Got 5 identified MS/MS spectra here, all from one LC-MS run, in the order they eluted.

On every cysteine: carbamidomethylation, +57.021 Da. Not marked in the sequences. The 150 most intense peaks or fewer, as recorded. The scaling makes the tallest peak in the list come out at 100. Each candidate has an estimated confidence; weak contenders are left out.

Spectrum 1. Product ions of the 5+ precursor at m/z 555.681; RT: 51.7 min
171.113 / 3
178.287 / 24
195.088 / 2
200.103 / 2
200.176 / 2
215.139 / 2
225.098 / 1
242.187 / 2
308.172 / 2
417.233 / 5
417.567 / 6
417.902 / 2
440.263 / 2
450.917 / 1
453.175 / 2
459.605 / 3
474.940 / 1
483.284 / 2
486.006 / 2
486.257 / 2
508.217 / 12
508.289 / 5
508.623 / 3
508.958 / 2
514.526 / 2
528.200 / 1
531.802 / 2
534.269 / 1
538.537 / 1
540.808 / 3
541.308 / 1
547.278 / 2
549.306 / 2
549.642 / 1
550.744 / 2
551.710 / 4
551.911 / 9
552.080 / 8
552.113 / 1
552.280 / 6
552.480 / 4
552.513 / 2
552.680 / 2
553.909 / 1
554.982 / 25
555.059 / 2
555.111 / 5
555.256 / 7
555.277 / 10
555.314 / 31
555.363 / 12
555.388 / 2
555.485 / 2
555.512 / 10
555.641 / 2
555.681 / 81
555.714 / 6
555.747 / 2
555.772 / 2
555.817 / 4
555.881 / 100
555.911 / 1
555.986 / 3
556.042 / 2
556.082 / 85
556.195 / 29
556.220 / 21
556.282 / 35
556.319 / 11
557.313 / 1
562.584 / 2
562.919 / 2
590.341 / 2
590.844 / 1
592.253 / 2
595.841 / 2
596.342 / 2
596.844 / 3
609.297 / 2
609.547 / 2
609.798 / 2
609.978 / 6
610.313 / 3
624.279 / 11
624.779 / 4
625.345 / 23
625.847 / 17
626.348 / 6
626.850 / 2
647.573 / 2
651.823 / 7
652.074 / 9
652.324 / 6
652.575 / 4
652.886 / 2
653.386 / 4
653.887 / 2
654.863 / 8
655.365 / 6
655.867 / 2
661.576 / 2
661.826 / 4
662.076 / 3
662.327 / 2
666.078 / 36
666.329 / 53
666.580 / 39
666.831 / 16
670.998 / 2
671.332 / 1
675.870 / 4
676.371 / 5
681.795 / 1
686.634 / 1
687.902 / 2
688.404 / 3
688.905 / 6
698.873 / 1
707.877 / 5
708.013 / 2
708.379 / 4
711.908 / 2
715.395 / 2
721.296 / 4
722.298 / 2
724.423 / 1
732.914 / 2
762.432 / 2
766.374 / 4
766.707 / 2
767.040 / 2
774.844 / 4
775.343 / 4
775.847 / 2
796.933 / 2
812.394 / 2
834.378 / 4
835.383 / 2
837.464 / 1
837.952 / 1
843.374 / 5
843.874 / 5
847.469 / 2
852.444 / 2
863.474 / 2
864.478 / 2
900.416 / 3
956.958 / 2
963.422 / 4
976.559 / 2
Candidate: LGGLHSAQVLLHSVDFHEIEECQR
P(correct): 0.99
Bonds covered: 14 of 23 | From protein: L-aspartate/glutamate-specific racemase (ygeA, A0A0H3JGH6) | Organism: Escherichia coli
Annotated peaks:
- 171.113: b2+
- 550.744: y8++
- 552.080: p-H2O^5
- 552.280: p-NH3^5
- 552.480: p-NH3^5 isotope
- 552.680: p-NH3^5 2nd isotope
- 555.681: p^5
- 562.584: y13+++
- 562.919: y13+++ isotope
- 592.253: y4+
- 624.279: y9++
- 624.779: y9++ isotope
- 670.998: y16+++
- 671.332: y16+++ isotope
- 681.795: y10++
- 721.296: y5+
- 722.298: y5+ isotope
- 766.374: y19+++
- 766.707: y19+++ isotope
- 767.040: y19+++ 2nd isotope
- 774.844: y12++
- 775.343: y12++ isotope
- 775.847: y12++ 2nd isotope
- 834.378: y6+
- 835.383: y6+ isotope
- 837.952: b16++
- 843.374: y13++
- 843.874: y13++ isotope
- 863.474: b9+
- 864.478: b9+ isotope
- 963.422: y7+
- 976.559: b10+

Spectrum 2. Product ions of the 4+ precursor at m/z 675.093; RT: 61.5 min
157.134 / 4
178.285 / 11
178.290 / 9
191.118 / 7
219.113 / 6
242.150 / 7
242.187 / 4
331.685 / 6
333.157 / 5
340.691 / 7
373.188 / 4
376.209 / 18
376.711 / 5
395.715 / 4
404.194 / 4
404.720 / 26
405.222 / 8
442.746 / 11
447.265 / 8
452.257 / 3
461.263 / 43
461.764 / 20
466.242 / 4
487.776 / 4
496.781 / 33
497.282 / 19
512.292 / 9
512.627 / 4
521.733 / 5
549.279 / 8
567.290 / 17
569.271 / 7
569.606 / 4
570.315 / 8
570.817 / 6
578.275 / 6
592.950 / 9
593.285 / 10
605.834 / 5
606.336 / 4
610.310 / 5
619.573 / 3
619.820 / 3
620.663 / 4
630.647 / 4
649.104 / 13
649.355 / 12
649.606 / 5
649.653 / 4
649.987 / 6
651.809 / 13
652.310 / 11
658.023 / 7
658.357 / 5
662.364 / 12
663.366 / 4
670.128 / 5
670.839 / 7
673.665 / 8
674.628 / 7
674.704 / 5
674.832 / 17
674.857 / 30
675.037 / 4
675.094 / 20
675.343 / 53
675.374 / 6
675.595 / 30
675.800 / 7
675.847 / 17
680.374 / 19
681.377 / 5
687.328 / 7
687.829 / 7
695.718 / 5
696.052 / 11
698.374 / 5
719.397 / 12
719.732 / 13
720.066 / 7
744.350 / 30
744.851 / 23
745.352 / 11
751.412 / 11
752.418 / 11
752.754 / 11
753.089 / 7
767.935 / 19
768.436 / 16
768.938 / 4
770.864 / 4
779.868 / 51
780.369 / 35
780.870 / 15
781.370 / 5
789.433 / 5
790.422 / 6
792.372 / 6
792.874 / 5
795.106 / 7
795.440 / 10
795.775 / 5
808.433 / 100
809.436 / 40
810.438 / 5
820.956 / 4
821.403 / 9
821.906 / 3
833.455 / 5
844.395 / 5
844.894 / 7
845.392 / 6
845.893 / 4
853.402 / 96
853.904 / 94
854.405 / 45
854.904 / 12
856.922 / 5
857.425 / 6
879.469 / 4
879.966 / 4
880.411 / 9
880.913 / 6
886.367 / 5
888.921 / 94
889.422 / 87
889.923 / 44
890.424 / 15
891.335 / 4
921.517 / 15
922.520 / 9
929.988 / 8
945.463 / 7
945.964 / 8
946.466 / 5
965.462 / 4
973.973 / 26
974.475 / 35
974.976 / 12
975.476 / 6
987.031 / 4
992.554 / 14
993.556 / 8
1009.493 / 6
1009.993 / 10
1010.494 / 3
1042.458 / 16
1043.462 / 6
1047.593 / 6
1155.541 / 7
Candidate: VHSAATIAGIAFANAFLGVCHSM(ox)AHK
P(correct): 0.99
Bonds covered: 14 of 25 | From protein: Bifunctional aldehyde-alcohol dehydrogenase AdhE (adhE, P0A9Q8) | Organism: Escherichia coli
Annotated peaks:
- 191.118: AF-CO internal
- 219.113: AF internal
- 242.150: IAG internal
- 331.685: b7-H2O++
- 333.157: FAN internal
- 340.691: b7++
- 376.209: b8++
- 376.711: b8++ isotope
- 395.715: b9-H2O++
- 404.194: AFAN internal
- 404.720: b9++
- 405.222: b9++ isotope
- 452.257: b10-H2O++
- 461.263: b10++
- 461.764: b10++ isotope
- 466.242: b5+
- 487.776: b11-H2O++
- 496.781: b11++
- 497.282: b11++ isotope
- 521.733: y9++
- 549.279: b6-H2O+
- 567.290: b6+
- 569.271: y15+++
- 569.606: y15+++ isotope
- 570.315: b12++
- 570.817: b12++ isotope
- 578.275: y10++
- 592.950: y16+++
- 593.285: y16+++ isotope
- 605.834: b13++
- 606.336: b13++ isotope
- 630.647: y17+++
- 649.653: y18+++
- 649.987: y18+++ isotope
- 651.809: y11++
- 652.310: y11++ isotope
- 662.364: b7-H2O+
- 663.366: b7-H2O+ isotope
- 670.839: p-NH3++++
- 675.094: p++++
- 675.343: p++++ isotope
- 675.595: p++++ 2nd isotope
- 675.847: p++++ 3rd isotope
- 680.374: b7+
- 681.377: b7+ isotope
- 687.328: y12++
- 687.829: y12++ isotope
- 698.374: b15++
- 744.350: y13++
- 744.851: y13++ isotope
- 745.352: y13++ 2nd isotope
- 751.412: b8+
- 752.418: b8+ isotope
- 770.864: y14-H2O++
- 779.868: y14++
- 780.369: y14++ isotope
- 780.870: y14++ 2nd isotope
- 781.370: y14++ 3rd isotope
- 790.422: b9-H2O+
- 808.433: b9+
- 809.436: b9+ isotope
- 810.438: b9+ 2nd isotope
- 821.403: y15-CH4SO++
- 821.906: y15-CH4SO++ isotope
- 844.395: y15-H2O++
- 844.894: y15-NH3++
- 845.392: y15-NH3++ isotope
- 845.893: y15-NH3++ 2nd isotope
- 853.402: y15++
- 853.904: y15++ isotope
- 854.405: y15++ 2nd isotope
- 854.904: y15++ 3rd isotope
- 856.922: y16-CH4SO++
- 857.425: y16-CH4SO++ isotope
- 880.411: y16-NH3++
- 880.913: y16-NH3++ isotope
- 886.367: y7+
- 888.921: y16++
- 889.422: y16++ isotope
- 889.923: y16++ 2nd isotope
- 890.424: y16++ 3rd isotope
- 921.517: b10+
- 922.520: b10+ isotope
- 945.463: y17++
- 945.964: y17++ isotope
- 946.466: y17++ 2nd isotope
- 965.462: y18-NH3++
- 973.973: y18++
- 974.475: y18++ isotope
- 974.976: y18++ 2nd isotope
- 975.476: y18++ 3rd isotope
- 992.554: b11+
- 993.556: b11+ isotope
- 1009.493: y19++
- 1009.993: y19++ isotope
- 1010.494: y19++ 2nd isotope
- 1042.458: y9+
- 1043.462: y9+ isotope
- 1155.541: y10+

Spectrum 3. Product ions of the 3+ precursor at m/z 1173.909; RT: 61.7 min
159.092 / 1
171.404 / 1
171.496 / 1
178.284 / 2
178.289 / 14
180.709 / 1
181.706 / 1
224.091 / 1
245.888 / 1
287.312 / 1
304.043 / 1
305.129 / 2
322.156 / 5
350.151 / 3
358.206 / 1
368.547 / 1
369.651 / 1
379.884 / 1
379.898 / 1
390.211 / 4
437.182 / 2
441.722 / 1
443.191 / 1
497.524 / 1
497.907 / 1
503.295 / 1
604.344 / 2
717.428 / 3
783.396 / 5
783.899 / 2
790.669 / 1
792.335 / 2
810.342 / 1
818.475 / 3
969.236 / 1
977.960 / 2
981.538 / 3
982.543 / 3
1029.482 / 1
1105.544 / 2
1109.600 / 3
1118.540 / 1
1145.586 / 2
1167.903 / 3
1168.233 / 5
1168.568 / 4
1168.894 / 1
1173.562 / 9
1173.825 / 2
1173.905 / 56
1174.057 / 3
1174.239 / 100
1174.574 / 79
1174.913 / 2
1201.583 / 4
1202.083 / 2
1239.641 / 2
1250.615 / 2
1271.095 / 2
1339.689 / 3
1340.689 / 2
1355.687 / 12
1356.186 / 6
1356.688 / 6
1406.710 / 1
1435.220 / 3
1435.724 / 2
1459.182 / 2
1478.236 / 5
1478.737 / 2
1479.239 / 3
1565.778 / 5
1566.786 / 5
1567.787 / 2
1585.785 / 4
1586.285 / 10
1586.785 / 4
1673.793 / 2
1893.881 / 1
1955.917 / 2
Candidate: WYSQSGTPIVTVKDDYNPETEQYTLTISQR
P(correct): 0.90
Bonds covered: 14 of 29 | From protein: Aminopeptidase N (pepN, P04825) | Organism: Escherichia coli
Annotated peaks:
- 159.092: W immonium
- 322.156: a2+
- 350.151: b2+
- 390.211: y3+
- 437.182: b3+
- 503.295: y4+
- 604.344: y5+
- 717.428: y6+
- 783.396: y13++
- 783.899: y13++ isotope
- 792.335: b7-H2O+
- 810.342: b7+
- 818.475: y7+
- 977.960: b17++
- 981.538: y8+
- 982.543: y8+ isotope
- 1109.600: y9+
- 1167.903: p-H2O+++
- 1168.233: p-H2O+++ isotope
- 1168.568: p-H2O+++ 2nd isotope
- 1168.894: p-H2O+++ 3rd isotope
- 1173.905: p+++
- 1174.239: p+++ isotope
- 1174.574: p+++ 2nd isotope
- 1174.913: p+++ 3rd isotope
- 1250.615: y21++
- 1339.689: y11+
- 1340.689: y11+ isotope
- 1355.687: y23++
- 1356.186: y23++ isotope
- 1356.688: y23++ 2nd isotope
- 1478.236: y26++
- 1478.737: y26++ isotope
- 1479.239: y26++ 2nd isotope
- 1565.778: y13+
- 1566.786: y13+ isotope
- 1567.787: y13+ 2nd isotope
- 1585.785: y28++
- 1586.285: y28++ isotope
- 1586.785: y28++ 2nd isotope

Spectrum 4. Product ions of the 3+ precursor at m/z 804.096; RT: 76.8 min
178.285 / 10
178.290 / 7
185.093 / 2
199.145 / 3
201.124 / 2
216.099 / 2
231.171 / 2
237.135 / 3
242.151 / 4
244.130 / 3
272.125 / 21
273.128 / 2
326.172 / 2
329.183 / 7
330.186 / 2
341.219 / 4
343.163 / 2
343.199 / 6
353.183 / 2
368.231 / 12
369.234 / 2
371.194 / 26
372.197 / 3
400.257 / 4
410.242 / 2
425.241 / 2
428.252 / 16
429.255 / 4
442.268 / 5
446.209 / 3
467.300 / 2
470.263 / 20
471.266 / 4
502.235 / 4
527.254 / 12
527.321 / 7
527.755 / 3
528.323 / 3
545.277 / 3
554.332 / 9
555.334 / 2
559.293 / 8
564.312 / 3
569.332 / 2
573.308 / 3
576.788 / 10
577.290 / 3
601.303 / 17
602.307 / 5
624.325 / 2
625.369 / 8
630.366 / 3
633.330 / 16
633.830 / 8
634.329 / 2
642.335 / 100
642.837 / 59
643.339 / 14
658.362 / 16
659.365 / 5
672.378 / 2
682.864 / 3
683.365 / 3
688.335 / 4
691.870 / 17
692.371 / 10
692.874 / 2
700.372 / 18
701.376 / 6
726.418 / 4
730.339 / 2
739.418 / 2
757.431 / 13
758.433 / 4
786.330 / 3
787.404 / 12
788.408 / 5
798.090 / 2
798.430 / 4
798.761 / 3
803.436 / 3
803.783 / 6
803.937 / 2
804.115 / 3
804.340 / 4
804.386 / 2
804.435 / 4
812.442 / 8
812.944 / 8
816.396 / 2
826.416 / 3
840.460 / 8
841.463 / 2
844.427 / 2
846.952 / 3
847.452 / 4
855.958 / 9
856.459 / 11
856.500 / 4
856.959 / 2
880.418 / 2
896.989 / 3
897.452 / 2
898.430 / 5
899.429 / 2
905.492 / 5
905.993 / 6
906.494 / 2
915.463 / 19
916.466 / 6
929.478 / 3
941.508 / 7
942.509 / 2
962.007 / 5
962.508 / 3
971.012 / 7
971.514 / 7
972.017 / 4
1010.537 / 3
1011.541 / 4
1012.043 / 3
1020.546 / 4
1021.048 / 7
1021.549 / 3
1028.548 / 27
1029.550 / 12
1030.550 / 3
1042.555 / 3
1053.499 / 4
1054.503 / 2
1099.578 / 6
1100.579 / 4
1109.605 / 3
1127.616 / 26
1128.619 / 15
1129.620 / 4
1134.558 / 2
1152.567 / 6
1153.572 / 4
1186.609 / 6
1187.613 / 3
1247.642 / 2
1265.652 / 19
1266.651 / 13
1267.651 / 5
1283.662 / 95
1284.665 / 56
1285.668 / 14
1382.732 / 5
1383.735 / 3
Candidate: GDVVVMVSGALVPSGTTNTASVHVL
P(correct): 0.99
Bonds covered: 21 of 24 | From protein: Pyruvate kinase I (pykF, P0AD62) | Organism: Escherichia coli
Annotated peaks:
- 185.093: PS internal
- 199.145: VV internal
- 216.099: TN internal
- 231.171: y2+
- 237.135: VH internal
- 242.151: GAL internal
- 244.130: a3+
- 272.125: b3+
- 273.128: b3+ isotope
- 329.183: SGAL internal
- 330.186: VVM internal
- 341.219: GALV internal
- 343.163: PSGT internal
- 343.199: a4+
- 353.183: b4-H2O+
- 368.231: y3+
- 369.234: y3+ isotope
- 371.194: b4+
- 372.197: b4+ isotope
- 429.255: VVVM internal
- 442.268: a5+
- 467.300: y4+
- 470.263: b5+
- 471.266: b5+ isotope
- 554.332: y5+
- 555.334: y5+ isotope
- 573.308: a6+
- 601.303: b6+
- 602.307: b6+ isotope
- 625.369: y6+
- 633.330: y13-H2O++
- 633.830: y13-H2O++ isotope
- 634.329: y13-H2O++ 2nd isotope
- 642.335: y13++
- 642.837: y13++ isotope
- 643.339: y13++ 2nd isotope
- 672.378: a7+
- 682.864: y14-H2O++
- 683.365: y14-H2O++ isotope
- 691.870: y14++
- 692.371: y14++ isotope
- 692.874: y14++ 2nd isotope
- 700.372: b7+
- 701.376: b7+ isotope
- 726.418: y7+
- 787.404: b8+
- 788.408: b8+ isotope
- 798.090: p-H2O+++
- 798.430: p-H2O+++ isotope
- 798.761: p-H2O+++ 2nd isotope
- 812.442: y17++
- 812.944: y17++ isotope
- 826.416: b9-H2O+
- 840.460: y8+
- 841.463: y8+ isotope
- 844.427: b9+
- 846.952: y18-H2O++
- 847.452: y18-H2O++ isotope
- 855.958: y18++
- 856.459: y18++ isotope
- 856.959: y18++ 2nd isotope
- 897.452: b10-H2O+
- 905.492: y19++
- 905.993: y19++ isotope
- 906.494: y19++ 2nd isotope
- 915.463: b10+
- 916.466: b10+ isotope
- 941.508: y9+
- 942.509: y9+ isotope
- 962.007: y20-H2O++
- 962.508: y20-H2O++ isotope
- 971.012: y20++
- 971.514: y20++ isotope
- 972.017: y20++ 2nd isotope
- 1010.537: b11-H2O+
- 1011.541: y21-H2O++
- 1012.043: y21-H2O++ isotope
- 1020.546: y21++
- 1021.048: y21++ isotope
- 1021.549: y21++ 2nd isotope
- 1028.548: b11+
- 1029.550: b11+ isotope
- 1030.550: b11+ 2nd isotope
- 1042.555: y10+
- 1099.578: y11+
- 1100.579: y11+ isotope
- 1109.605: b12-H2O+
- 1127.616: b12+
- 1128.619: b12+ isotope
- 1129.620: b12+ 2nd isotope
- 1186.609: y12+
- 1187.613: y12+ isotope
- 1265.652: y13-H2O+
- 1266.651: y13-H2O+ isotope
- 1267.651: y13-H2O+ 2nd isotope
- 1283.662: y13+
- 1284.665: y13+ isotope
- 1285.668: y13+ 2nd isotope
- 1382.732: y14+
- 1383.735: y14+ isotope

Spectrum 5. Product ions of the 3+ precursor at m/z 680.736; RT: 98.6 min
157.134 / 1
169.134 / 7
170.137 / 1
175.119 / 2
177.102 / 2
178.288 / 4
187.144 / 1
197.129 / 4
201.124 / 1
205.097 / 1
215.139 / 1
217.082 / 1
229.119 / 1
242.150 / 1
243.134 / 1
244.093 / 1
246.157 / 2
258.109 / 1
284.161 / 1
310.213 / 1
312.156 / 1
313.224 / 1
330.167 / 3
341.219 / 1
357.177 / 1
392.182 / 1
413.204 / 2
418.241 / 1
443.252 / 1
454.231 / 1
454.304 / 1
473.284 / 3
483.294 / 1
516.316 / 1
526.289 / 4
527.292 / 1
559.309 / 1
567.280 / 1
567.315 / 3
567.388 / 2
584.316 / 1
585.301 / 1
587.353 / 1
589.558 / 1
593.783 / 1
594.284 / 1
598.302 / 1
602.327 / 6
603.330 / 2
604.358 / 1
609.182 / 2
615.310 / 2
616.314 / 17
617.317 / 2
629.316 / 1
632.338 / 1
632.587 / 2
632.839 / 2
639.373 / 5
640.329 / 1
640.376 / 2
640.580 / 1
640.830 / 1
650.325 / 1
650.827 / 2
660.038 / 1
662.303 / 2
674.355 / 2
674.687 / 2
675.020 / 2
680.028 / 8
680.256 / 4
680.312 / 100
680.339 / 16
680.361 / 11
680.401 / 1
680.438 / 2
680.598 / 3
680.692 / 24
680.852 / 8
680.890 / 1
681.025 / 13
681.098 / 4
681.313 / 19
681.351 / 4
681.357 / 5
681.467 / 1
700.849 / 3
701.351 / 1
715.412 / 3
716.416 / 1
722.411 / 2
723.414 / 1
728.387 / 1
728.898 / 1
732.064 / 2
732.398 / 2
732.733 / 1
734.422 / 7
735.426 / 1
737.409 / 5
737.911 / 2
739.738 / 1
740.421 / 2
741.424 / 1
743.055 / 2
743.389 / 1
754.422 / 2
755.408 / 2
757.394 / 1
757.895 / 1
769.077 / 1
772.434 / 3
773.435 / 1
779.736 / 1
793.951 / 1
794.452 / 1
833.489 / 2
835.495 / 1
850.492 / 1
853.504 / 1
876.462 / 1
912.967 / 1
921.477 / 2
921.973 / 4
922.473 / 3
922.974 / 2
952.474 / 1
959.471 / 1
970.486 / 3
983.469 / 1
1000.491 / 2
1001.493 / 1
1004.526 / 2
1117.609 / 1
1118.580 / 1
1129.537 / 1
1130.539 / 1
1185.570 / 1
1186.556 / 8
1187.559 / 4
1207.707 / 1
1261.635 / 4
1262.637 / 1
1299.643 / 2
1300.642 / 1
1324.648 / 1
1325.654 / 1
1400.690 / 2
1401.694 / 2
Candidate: AIGVLLPSLTNQVFAEVLR
P(correct): 0.90
Bonds covered: 9 of 18 | From protein: HTH-type transcriptional regulator GntR (gntR, P0ACP5) | Organism: Escherichia coli
Annotated peaks:
- 157.134: a2+
- 175.119: y1+
- 242.150: b3+
- 313.224: a4+
- 341.219: b4+
- 454.304: b5+
- 516.316: y4+
- 567.388: b6+
- 587.353: y5+
- 728.898: y13-NH3++
- 734.422: y6+
- 735.426: y6+ isotope
- 737.409: y13++
- 737.911: y13++ isotope
- 793.951: y14++
- 794.452: y14++ isotope
- 833.489: y7+
- 850.492: y15++
- 1207.707: b12+

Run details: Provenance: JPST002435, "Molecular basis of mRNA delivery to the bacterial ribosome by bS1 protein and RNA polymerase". Source organism: Escherichia coli. Whole-cell cross-linking of E. coli, RpoB pull-down, digestion, peptide size-exclusion chromatography fractionation; LC-MS/MS on Orbitrap Fusion Lumos. Experimental condition: fraction: peptide SEC fraction 7. For digestion, trypsin was used. MS/MS on Orbitrap Fusion Lumos, fragmentation by HCD.